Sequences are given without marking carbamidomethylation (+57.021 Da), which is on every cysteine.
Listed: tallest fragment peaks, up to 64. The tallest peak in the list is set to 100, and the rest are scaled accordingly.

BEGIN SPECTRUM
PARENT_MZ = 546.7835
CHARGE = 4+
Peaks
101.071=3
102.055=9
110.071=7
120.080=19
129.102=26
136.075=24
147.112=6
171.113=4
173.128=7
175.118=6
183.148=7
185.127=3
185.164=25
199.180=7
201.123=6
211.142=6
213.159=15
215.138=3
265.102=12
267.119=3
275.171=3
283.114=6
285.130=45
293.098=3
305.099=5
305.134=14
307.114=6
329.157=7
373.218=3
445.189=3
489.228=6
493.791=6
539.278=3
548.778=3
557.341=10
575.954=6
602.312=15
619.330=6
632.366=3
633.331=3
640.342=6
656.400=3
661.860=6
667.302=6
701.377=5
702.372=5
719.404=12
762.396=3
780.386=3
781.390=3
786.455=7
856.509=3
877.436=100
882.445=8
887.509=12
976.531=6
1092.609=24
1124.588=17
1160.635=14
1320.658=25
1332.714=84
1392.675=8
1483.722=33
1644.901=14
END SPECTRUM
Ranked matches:
1. KSSGEIVYCGQVFEKSPLR: 90%
PTMs: only the fixed ones
Elemental formula: C96H154N26O30S
Mass error: +0.2 ppm
Explained intensity: 21%
Bonds covered: 6 of 18
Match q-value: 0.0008
Precursor neutral mass: 2183.105 Da
Stretches of unproven order: K1-E5, G10-L18
Assigned peaks: y1 at 175.118; y10 at 1160.635; y11 at 1320.658; y12 at 1483.722; b5 at 489.228; b6 at 602.312; b7 at 701.377; a3 at 275.171; Q immonium at 101.071; E immonium at 102.055; F immonium at 120.080; Y immonium at 136.075

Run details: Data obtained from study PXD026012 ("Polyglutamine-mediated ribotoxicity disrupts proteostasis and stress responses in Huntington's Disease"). Species listed for the study: Homo sapiens and Mus musculus. Sample details: method: HCD, Orbitrap MS/MS peak list (MaxQuant). The proteins underwent trypsin digestion. Charge deconvolution was applied to those fragments whose charge was readable.